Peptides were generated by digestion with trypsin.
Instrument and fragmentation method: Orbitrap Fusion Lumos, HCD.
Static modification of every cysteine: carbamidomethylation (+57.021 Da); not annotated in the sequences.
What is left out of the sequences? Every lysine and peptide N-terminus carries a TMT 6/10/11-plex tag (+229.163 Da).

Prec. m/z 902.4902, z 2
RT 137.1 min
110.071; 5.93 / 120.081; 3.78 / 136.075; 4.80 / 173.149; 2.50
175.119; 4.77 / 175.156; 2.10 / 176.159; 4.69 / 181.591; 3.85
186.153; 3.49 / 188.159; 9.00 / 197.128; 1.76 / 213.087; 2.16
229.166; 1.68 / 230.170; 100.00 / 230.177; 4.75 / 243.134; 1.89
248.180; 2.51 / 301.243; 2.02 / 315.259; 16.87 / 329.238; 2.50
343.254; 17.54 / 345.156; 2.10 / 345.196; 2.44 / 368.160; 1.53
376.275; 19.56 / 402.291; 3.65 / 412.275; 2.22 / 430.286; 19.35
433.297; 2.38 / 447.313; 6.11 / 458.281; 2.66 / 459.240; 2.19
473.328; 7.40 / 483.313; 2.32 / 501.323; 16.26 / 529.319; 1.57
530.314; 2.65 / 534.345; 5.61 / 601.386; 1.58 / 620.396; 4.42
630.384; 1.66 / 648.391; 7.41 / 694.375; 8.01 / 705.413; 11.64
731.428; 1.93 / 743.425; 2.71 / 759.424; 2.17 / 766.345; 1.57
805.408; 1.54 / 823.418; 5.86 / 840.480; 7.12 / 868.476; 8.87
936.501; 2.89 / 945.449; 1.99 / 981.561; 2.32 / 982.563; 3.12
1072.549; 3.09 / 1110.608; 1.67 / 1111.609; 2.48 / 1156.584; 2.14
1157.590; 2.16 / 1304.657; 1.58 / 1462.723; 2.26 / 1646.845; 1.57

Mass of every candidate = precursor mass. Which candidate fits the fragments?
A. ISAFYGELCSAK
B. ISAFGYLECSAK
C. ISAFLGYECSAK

Pick B, ISAFGYLECSAK. b and y ions matched: 12 for A, 15 for B and 12 for C.

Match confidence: 99%
Assigned peaks: 120.081 -> immonium F | 136.075 -> immonium Y | 230.170 -> intact tag | 243.134 -> LE internal | 315.259 -> a1 | 343.254 -> b1 | 368.160 -> FGY internal | 376.275 -> y1 | 402.291 -> a2 | 412.275 -> b2-18 | 430.286 -> b2 | 447.313 -> y2 | 473.328 -> a3 | 483.313 -> b3-18 | 501.323 -> b3 | 534.345 -> y3 | 620.396 -> a4 | 630.384 -> b4-18 | 648.391 -> b4 | 694.375 -> y4 | 705.413 -> b5 | 805.408 -> y5-18 | 823.418 -> y5 | 840.480 -> a6 | 868.476 -> b6 | 936.501 -> y6 | 981.561 -> b7 | 1110.608 -> b8 | 1156.584 -> y8 | 1157.590 -> y8 iso1